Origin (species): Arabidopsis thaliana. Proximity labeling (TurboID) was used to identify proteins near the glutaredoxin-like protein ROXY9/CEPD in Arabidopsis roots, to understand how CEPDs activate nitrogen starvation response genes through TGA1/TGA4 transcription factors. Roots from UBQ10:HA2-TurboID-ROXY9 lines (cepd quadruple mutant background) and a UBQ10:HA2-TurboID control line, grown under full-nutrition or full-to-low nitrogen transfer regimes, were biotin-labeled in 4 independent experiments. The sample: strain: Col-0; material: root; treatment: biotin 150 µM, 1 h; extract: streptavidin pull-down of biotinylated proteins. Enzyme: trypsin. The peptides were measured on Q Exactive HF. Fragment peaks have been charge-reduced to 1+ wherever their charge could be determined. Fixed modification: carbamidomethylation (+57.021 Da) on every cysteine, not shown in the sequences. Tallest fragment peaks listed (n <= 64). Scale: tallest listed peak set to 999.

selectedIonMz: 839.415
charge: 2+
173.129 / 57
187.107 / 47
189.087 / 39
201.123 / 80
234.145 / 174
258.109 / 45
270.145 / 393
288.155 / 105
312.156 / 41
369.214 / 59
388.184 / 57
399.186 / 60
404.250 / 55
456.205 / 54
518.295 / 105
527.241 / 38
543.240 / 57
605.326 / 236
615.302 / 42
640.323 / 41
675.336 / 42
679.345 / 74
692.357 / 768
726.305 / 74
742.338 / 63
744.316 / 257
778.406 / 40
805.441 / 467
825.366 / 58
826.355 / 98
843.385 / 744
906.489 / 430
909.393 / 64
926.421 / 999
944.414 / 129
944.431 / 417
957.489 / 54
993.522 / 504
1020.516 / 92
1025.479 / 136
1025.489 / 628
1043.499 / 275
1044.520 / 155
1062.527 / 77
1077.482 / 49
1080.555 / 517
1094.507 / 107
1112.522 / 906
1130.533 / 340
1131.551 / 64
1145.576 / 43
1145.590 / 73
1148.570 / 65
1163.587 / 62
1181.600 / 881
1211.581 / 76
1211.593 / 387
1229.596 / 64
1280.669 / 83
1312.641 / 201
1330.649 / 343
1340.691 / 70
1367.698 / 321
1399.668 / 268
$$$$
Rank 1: ESISLQNQVSM(ox)NLAK (fairly confident)
Theoretical neutral mass: 1676.8403 Da; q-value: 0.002; Precursor neutral mass: 1676.815 Da; Order taken from the database: E1-L5, S10-K15
Peak annotations: 906.489 (y8), 1020.516 (y9), 201.123 (y2-17), 679.345 (y6), 1148.570 (y10), 1131.551 (y10-17), 399.186 (b4-18), 312.156 (b3-18), 640.323 (b6-18), 778.406 (y7), 189.087 (a2)